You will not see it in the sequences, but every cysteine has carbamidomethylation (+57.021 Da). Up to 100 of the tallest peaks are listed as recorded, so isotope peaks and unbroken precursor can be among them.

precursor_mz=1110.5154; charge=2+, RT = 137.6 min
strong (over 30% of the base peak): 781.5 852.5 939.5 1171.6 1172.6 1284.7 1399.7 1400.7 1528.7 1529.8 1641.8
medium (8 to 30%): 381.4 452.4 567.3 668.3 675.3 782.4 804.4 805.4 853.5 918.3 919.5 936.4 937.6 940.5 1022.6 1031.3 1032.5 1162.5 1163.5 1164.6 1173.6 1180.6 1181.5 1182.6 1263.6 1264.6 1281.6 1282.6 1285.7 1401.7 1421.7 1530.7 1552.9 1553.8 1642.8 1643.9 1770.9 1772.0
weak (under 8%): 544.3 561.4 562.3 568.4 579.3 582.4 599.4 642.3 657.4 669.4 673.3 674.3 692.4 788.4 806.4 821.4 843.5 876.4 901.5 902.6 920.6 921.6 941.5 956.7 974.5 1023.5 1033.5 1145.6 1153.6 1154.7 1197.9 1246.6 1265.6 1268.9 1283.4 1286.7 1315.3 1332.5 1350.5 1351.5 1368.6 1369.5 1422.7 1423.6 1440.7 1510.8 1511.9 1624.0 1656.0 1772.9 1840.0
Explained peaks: 381.4 y3, 452.4 y4, 561.4 b5-18, 567.3 y5, 568.4 y5 isotope, 579.3 b5, 668.3 y6, 669.4 y6 isotope, 674.3 b6-18, 675.3 b6-17, 692.4 b6, 781.5 y7, 782.4 y7 isotope, 804.4 b7-17, 821.4 b7, 852.5 y8, 853.5 y8 isotope, 918.3 b8-18, 936.4 b8, 939.5 y9, 940.5 y9 isotope, 1022.6 y10-18, 1032.5 b9-17, 1033.5 b9-17 isotope, 1153.6 y11-18, 1162.5 b10-18, 1163.5 b10-17, 1164.6 b10-17 isotope, 1171.6 y11, 1172.6 y11 isotope, 1180.6 b10, 1181.5 b10 isotope, 1263.6 b11-18, 1264.6 b11-17, 1265.6 b11-17 isotope, 1281.6 b11, 1282.6 b11 isotope, 1284.7 y12, 1285.7 y12 isotope, 1368.6 b12, 1369.5 b12 isotope, 1399.7 y13, 1400.7 y13 isotope, 1421.7 b13-18, 1510.8 y14-18, 1511.9 y14-18 isotope, 1528.7 y14, 1529.8 y14 isotope, 1552.9 b14, 1624.0 y15-18, 1641.8 y15, 1642.8 y15 isotope, 1770.9 y16, 1772.0 y16 isotope, 1840.0 b17
Sequence: MGNFELEDLMTSALTDAYAK (confidence 99%)
Modifications: none; Monoisotopic mass: 2219.0126 Da; Mass error: +1.6 ppm; Share of listed intensity explained: 78%; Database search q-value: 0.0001; Precursor neutral mass: 2219.016 Da

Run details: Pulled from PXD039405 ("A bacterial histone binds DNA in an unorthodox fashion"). Digestion: trypsin. Fragmentation by CID. Fragment masses are of low resolution, good to about 0.5 m/z.